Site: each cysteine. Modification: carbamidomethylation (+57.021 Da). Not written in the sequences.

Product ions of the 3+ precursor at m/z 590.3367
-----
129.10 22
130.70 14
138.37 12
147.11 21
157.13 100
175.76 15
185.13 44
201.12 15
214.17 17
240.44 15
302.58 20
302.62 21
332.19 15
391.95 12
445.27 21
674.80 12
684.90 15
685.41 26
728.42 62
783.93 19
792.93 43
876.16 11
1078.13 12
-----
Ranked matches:
1. ALESPQ[Deamidated]RPFLAILGGAK - leaning
Observed mass: 1767.988 Da
Peak labels:
129.10	y1-H2O
147.11	y1
157.13	a2
185.13	b2
201.12	y2-NH3
332.19	y4
445.27	y5
684.90	y13²⁺
728.42	y14²⁺
783.93	y15-H2O²⁺
792.93	y15²⁺

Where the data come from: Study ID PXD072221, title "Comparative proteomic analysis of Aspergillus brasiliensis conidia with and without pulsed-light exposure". Sample species: Aspergillus brasiliensis CBS 101740. Experimental condition: strain: CBS 101740; material: conidia; treatment: untreated control; dose: 0 J/cm2. The peptides result from digestion with trypsin. Which instrument? Q Exactive HF.